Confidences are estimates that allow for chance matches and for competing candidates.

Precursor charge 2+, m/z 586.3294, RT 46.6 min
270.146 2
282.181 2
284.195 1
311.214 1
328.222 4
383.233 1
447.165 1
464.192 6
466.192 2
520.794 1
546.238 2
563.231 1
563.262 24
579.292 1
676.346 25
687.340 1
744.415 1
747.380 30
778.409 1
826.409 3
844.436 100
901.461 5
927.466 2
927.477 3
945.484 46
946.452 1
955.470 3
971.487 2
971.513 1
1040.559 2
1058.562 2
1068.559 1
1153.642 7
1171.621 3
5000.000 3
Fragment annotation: y3 +C(+57.02)ER (464.19) | y4 +V (563.26) | y5 +I (676.35) | y6 +A (747.38) | y7 +P (844.44) | y8 +T (945.48) | y9 +I (1058.56) | b3 +LIT (328.22) | y3-NH3 (447.17) | y4-NH3 (546.24) | y8-H2O (927.48) | y9-H2O (1040.56) | int(TPA) (270.15) | int(PAI) (282.18) | int(AIV) (284.20)
Shortlist: {"LITPAIVC(+57.02)ER": "99%"}
Mods: carbamidomethylation on C8
Chemical formula: C51H90N14O15S
Monoisotopic mass: 1170.6431 Da
Error: +1.0 ppm
Cleavages seen: 7 of 9
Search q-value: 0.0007
Neutral mass: 1170.644 Da
Stretches of unproven order: C8-R10

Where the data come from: Organism: Adineta vaga. Experimental condition: material: whole animal soluble protein extract. The digest was prepared with trypsin. Recorded on timsTOF Pro.